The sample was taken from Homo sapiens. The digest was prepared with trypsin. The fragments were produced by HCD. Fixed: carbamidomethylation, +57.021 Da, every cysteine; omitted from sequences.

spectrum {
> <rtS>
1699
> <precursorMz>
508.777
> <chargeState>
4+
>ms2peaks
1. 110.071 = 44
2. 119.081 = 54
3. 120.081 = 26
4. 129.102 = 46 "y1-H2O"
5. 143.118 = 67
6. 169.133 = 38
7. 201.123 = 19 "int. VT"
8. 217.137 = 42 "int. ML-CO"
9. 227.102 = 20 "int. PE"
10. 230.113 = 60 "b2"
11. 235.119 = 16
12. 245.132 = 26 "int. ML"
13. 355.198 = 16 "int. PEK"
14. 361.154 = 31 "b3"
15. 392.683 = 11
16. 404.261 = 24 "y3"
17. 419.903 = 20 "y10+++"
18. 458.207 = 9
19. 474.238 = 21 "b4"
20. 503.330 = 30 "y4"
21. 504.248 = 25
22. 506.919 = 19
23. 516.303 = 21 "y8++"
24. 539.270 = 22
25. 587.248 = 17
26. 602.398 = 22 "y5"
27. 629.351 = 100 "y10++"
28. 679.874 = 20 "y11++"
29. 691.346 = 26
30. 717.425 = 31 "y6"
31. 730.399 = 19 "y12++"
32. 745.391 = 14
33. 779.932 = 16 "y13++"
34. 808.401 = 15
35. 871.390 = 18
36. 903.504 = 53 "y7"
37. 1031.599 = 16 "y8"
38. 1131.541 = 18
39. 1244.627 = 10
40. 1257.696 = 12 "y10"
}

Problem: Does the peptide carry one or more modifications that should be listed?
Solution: None to report.

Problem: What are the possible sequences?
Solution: TQMLVTTPEKWDVVTRK (0.99)

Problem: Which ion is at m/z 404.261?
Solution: At m/z 404.261: y3, corresponding to the last 3 residues (TRK), charge 1+.